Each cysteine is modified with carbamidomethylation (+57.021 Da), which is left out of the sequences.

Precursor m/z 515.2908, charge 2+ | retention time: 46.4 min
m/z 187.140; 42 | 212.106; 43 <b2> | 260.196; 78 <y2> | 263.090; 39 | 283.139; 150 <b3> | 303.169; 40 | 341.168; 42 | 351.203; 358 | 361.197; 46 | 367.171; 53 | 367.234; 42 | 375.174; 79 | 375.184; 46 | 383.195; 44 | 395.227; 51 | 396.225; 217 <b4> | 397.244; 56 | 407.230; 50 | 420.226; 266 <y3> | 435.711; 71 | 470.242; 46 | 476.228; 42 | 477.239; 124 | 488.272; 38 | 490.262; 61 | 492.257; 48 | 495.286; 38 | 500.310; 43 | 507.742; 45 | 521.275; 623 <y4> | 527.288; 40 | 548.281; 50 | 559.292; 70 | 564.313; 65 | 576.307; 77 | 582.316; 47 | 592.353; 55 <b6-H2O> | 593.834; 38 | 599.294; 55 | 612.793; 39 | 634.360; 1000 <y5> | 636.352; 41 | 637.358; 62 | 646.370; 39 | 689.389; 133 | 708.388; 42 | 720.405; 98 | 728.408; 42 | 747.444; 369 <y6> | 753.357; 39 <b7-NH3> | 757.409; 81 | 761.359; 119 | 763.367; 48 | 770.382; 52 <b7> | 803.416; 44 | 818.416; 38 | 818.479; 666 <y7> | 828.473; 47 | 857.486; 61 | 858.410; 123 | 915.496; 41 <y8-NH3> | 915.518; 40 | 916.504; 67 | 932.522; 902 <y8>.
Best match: PNAILTCLK
Certainty: near certain, 99%
Close rivals: n/a
Modified residues: only the fixed ones
Chemical formula: C45H80N12O13S
Calculated monoisotopic mass: 1028.5689 Da
Error: -1.8 ppm
Matched intensity: 59%
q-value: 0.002
Measured neutral mass: 1028.567 Da
Specificity: one end was not made by the enzyme
Stretches of unproven order: L8-K9

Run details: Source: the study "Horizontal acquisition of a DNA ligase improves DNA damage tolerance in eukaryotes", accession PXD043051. The material is from Adineta vaga. Experimental condition: material: whole animal soluble protein extract. The protein sample was treated with trypsin for digestion. Measured on timsTOF Pro.